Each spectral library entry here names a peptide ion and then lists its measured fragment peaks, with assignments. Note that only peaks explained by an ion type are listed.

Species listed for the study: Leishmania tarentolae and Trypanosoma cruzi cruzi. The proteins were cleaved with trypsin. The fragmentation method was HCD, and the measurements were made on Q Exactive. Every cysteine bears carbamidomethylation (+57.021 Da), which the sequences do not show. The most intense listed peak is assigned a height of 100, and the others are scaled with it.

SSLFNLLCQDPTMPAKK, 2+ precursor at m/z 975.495
[443.298 100] y(4),
[772.439 81] y(7),
[1175.555 55] y(10),
[1288.640 53] y(11),
[270.145 46] b(3)-18,
[288.155 26] b(3),
[297.192 24] internal-PAK,
[662.350 24] b(6),
[1515.765 22] y(13),
[375.202 21] internal-LFN,
[1401.721 19] y(12),
[645.326 17] b(6)-17,
[887.465 14] y(8),
[275.208 14] y(2),
[532.241 13] b(5)-17,
[262.119 12] internal-FN,
[1015.522 12] y(9),
[549.267 11] b(5),
[574.338 11] y(5),
[644.343 11] b(6)-18,
[626.334 9] internal-PTMPAK,
[407.228 8] a(4),
[200.139 8] internal-AK,
[435.223 8] b(4),
[404.124 8] internal-CQD,
[758.408 7] b(7)-17,
[998.499 7] y(9)-17,
[775.433 7] b(7),
[531.254 6] b(5)-18,
[1662.843 6] y(14),
[1178.554 6] b(10),
[147.113 6] y(1),
[175.071 5] b(2),
[488.287 5] internal-LFNL,
[634.356 5] a(6),
[228.134 5] internal-NL,
[169.097 5] internal-PA,
[425.288 5] y(4)-18,
[417.214 5] b(4)-18,
[346.244 5] y(3),
[341.217 5] internal-NLL,
[517.208 4] internal-LCQD,
[1498.736 4] y(13)-17,
[831.923 4] y(14)^2,
[754.423 4] y(7)-18,
[1158.535 4] y(10)-17,
[757.420 4] b(7)-18,
[557.310 3] y(5)-17
Confidence in the match: 0.99

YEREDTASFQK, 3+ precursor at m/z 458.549
[136.076 100] immonium Y,
[120.081 33] immonium F,
[509.272 27] y(4),
[129.102 20] y(1)-18,
[258.144 18] y(2)-17,
[693.284 18] b(5),
[101.071 17] immonium Q,
[147.113 14] y(1),
[580.309 13] y(5),
[275.171 11] y(2),
[207.113 11] internal-SF-28,
[265.118 10] a(2),
[422.240 10] y(3),
[257.161 10] y(2)-18,
[794.333 9] b(6),
[130.086 9] y(1)-17,
[776.319 9] b(6)-18,
[530.220 9] internal-ERED,
[276.134 6] internal-FQ,
[235.108 6] internal-SF,
[605.788 6] y(10)^2,
[401.178 5] internal-RED,
[347.145 3] b(5)^2,
[681.357 3] y(6),
[102.055 3] immonium E,
[596.785 3] y(10)-18^2,
[865.362 3] b(7),
[952.397 3] b(8),
[363.167 2] internal-SFQ,
[541.268 2] y(9)^2,
[934.388 2] b(8)-18,
[766.334 2] a(6),
[908.403 2] y(8)-17,
[502.225 2] internal-REDT,
[578.257 2] b(4),
[286.150 2] internal-ER,
[293.113 2] b(2)
Confidence in the match: 0.99

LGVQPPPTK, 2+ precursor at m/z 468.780
[72.082 100] immonium V,
[86.097 63] immonium L/I,
[539.320 57] y(5),
[129.103 33] y(1)-18,
[442.267 28] y(4),
[101.071 26] immonium Q,
[84.081 24] immonium K-17,
[70.066 17] immonium P,
[171.113 16] b(2),
[270.181 12] b(3),
[650.352 12] y(6)-17,
[228.135 12] internal-VQ,
[84.045 11] immonium Q-17,
[147.113 8] y(1),
[649.369 7] y(6)-18,
[157.098 7] internal-GV,
[345.215 7] y(3),
[823.469 7] y(8),
[130.087 5] y(1)-17,
[521.305 4] y(5)-18,
[195.114 4] internal-PP,
[285.155 4] internal-GVQ,
[143.118 4] a(2)
Confidence in the match: 0.99

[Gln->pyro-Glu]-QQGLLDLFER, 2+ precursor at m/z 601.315
[86.097 100] immonium L/I,
[297.119 70] b(3),
[792.425 57] y(6),
[679.342 54] y(5),
[382.209 37] a(4),
[564.315 31] y(4),
[240.098 28] b(2),
[175.119 28] y(1),
[410.204 20] b(4),
[143.118 19] internal-GL-28,
[451.230 17] y(3),
[84.045 16] a(1),
[962.541 13] y(8),
[304.161 12] y(2),
[120.081 10] immonium F,
[171.113 8] internal-GL,
[212.103 7] a(2),
[222.087 5] b(2)-18,
[223.071 4] b(2)-17,
[905.506 4] y(7),
[523.289 4] b(5),
[112.087 3] immonium R-17,
[158.093 3] y(1)-17,
[342.203 3] internal-LLD,
[201.123 3] internal-LD-28,
[433.224 3] y(3)-18,
[661.324 3] y(5)-18,
[229.118 2] internal-LD,
[284.198 2] internal-GLL
Confidence in the match: 0.99

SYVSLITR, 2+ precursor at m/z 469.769
[223.108 100] a(2),
[589.368 46] y(5),
[251.103 33] b(2),
[688.435 32] y(6),
[72.082 31] immonium V,
[136.076 24] immonium Y,
[86.097 19] immonium L/I,
[175.119 18] y(1),
[502.334 8] y(4),
[389.250 7] y(3),
[259.140 6] y(2)-17,
[276.168 6] y(2),
[74.061 4] immonium T,
[201.122 3] internal-SL,
[187.108 3] internal-VS,
[158.093 3] y(1)-17,
[350.174 2] b(3)
Confidence in the match: 0.99